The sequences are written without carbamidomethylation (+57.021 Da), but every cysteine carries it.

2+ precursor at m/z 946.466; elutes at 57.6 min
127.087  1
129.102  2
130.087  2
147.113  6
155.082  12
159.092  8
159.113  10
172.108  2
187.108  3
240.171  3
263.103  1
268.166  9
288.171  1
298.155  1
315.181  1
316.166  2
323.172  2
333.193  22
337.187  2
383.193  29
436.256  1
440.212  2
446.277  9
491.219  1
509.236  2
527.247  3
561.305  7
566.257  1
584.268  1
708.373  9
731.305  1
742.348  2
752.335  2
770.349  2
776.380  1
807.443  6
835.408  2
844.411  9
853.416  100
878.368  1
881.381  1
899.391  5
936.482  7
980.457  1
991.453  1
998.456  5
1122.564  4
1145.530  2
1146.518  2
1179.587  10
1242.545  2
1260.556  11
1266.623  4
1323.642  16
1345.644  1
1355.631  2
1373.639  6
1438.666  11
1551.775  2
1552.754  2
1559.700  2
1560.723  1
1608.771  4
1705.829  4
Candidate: SVPGLDGSGWEVFDIWK - 0.99
Share of listed intensity explained: 81%
Bonds covered: 15 of 16
Species: Homo sapiens
Order not fixed by the main ion series: S1-V2
Fragment annotation: 127.09 [PG-CO internal] | 129.10 [y1-H2O] | 130.09 [y1-NH3] | 147.11 [y1] | 155.08 [PG internal] | 159.09 [immonium W] | 159.11 [a2] | 187.11 [b2] | 263.10 [FD internal] | 268.17 [PGL internal] | 315.18 [y2-H2O] | 316.17 [y2-NH3] | 323.17 [b4-H2O] | 333.19 [y2] | 383.19 [PGLD internal] | 436.26 [b5-H2O] | 440.21 [PGLDG internal] | 446.28 [y3] | 527.25 [PGLDGS internal] | 561.31 [y4] | 708.37 [y5] | 776.38 [y13(2+)] | 807.44 [y6] | 844.41 [y15-H2O(2+)] | 853.42 [y15(2+)] | 936.48 [y7] | 1122.56 [y8] | 1179.59 [y9] | 1266.62 [y10] | 1323.64 [y11] | 1438.67 [y12] | 1608.77 [y14] | 1705.83 [y15]

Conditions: The sample originates from Homo sapiens. Digest: trypsin. Fragmentation technique: HCD.